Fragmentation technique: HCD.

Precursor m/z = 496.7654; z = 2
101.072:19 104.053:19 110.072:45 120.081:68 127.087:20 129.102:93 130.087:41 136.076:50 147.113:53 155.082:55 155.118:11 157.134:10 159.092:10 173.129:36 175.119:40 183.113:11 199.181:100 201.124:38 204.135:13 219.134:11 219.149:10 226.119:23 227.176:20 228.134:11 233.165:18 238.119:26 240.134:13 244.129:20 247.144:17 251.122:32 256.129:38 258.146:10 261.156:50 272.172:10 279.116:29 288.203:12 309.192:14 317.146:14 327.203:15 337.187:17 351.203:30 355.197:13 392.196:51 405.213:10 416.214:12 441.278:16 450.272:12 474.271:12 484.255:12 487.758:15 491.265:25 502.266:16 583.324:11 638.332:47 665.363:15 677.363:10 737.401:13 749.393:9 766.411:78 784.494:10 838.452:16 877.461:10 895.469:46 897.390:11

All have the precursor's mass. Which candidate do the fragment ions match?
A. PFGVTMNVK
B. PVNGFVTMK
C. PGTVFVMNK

C
b and y ions matched to peaks: 4 for A, 2 for B and 12 for C.

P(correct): 0.99
What each peak is: 104.053 [imm M], 120.081 [imm F], 127.087 [a2], 129.102 [y1-H2O], 130.087 [y1-NH3], 147.113 [y1], 155.082 [b2], 173.129 [internal TV-CO], 183.113 [internal TV-H2O], 201.124 [internal TV], 219.149 [internal VF-CO], 228.134 [a3], 238.119 [b3-H2O], 240.134 [internal GTV-H2O], 244.129 [y2-NH3], 247.144 [internal VF], 256.129 [b3], 258.146 [internal GTV], 261.156 [y2], 327.203 [a4], 337.187 [b4-H2O], 355.197 [b4], 392.196 [y3], 405.213 [internal GTVF], 474.271 [a5], 484.255 [b5-H2O], 487.758 [precursor-H2O(2+)], 491.265 [y4], 502.266 [b5], 583.324 [b6-H2O], 638.332 [y5], 737.401 [y6], 838.452 [y7], 877.461 [y8-H2O], 895.469 [y8]